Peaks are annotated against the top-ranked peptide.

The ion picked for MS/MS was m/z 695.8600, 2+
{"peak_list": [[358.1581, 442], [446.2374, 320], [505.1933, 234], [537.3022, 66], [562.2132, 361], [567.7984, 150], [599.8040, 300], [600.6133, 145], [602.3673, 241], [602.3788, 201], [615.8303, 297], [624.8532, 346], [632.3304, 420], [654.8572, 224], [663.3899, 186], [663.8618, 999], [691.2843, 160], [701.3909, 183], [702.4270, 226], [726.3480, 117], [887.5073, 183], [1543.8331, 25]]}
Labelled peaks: 602.3673 = y5, 567.7984 = y10^2, 358.1581 = b3, 505.1933 = b4, 562.2132 = b5, 615.8303 = y11-17^2
Peptide call: (+27.99)-DLTM(+15.99)GQVGERIK
Match confidence: low, 40%
Alternative assignments: none
Precursor neutral mass: 1389.705 Da

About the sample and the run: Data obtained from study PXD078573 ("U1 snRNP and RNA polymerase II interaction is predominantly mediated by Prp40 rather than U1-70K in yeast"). In terms of species, the sample is from Saccharomyces cerevisiae. Sample conditions: material: purified pol II–Prp40 FF4-6 complex; extract: size-exclusion enriched crosslinked peptides. Enzyme: trypsin. Run on timsTOF SCP.